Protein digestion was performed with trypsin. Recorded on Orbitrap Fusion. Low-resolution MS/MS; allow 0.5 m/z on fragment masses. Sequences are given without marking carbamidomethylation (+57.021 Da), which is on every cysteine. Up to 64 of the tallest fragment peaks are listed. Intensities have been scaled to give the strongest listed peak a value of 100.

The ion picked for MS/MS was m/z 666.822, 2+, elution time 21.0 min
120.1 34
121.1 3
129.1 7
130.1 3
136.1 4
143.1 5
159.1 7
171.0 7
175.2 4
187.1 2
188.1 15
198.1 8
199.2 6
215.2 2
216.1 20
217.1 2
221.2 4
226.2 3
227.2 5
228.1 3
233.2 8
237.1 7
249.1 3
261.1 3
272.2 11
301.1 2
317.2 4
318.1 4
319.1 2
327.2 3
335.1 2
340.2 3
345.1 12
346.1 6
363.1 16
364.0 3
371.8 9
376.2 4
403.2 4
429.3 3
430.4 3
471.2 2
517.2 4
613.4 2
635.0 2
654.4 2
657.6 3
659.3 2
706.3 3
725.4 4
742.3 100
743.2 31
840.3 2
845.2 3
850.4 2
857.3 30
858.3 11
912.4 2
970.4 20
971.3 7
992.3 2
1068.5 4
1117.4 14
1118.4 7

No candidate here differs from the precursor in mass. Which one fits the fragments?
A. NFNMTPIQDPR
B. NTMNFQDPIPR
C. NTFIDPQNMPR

NTFIDPQNMPR, candidate C.

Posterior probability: 99%
Labelled peaks: 120.1 -> immonium F | 175.2 -> y1 | 188.1 -> a2 | 198.1 -> b2-H2O | 216.1 -> b2 | 272.2 -> y2 | 335.1 -> a3 | 345.1 -> b3-H2O | 363.1 -> b3 | 364.0 -> b3 isotope | 371.8 -> y6++ | 403.2 -> y3 | 429.3 -> y7++ | 517.2 -> y4 | 742.3 -> y6 | 743.2 -> y6 isotope | 840.3 -> y7-NH3 | 857.3 -> y7 | 858.3 -> y7 isotope | 912.4 -> b8-H2O | 970.4 -> y8 | 971.3 -> y8 isotope | 1117.4 -> y9 | 1118.4 -> y9 isotope